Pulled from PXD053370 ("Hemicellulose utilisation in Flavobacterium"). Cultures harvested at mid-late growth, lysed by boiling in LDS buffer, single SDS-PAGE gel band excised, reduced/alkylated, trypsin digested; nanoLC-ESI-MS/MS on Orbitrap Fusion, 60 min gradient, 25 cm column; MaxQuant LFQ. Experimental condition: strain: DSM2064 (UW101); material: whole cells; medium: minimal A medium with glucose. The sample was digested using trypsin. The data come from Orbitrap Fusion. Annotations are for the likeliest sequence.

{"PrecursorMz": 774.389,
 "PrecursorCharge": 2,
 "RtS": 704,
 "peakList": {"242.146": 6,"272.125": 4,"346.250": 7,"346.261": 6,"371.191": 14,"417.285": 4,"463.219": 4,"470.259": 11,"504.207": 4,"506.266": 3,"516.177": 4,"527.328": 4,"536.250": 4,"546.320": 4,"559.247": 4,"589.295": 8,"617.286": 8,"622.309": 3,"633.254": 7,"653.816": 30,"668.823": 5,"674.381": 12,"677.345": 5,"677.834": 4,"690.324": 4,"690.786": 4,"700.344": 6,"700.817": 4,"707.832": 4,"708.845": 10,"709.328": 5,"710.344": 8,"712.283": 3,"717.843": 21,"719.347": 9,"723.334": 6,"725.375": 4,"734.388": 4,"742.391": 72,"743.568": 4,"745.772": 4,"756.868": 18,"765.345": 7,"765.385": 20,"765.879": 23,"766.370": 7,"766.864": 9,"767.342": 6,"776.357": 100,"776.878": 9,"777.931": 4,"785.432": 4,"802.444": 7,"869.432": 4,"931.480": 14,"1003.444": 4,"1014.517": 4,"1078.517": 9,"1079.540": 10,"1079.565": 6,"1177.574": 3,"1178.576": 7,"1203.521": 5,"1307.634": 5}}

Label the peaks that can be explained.
417.285 [y4] | 546.320 [y5 +E] | 674.381 [y6 +Q] | 802.444 [y7 +Q] | 931.480 [y8 +E] | 1078.517 [y9 +M[Oxidation]] | 1177.574 [y10 +V] | 589.295 [y10++] | 653.816 [y11++ +E] | 717.843 [y12++ +Q] | 242.146 [b2 +LQ] | 371.191 [b3 +E] | 470.259 [b4 +V] | 617.286 [b5 +M[Oxidation]] | 1014.517 [y9-CH4SO] | 708.845 [y12-H2O++] | 709.328 [y12-NH3++] | 742.391 [p-CH4SO++] | 765.385 [p-H2O++] | 765.879 [p-NH3++] | 272.125 [internal EAA] | 504.207 [internal QEVM[Oxidation]]

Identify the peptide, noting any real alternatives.
LQEVM[Oxidation]EQQEAAKK 0.99

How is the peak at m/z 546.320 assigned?
m/z 546.320 is y5: the last 5 residues (EAAKK), charge 1+.

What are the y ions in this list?
y4, y5, y6, y7, y8, y9, y10, y11 and y12.

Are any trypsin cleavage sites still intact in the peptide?
1 (after K12).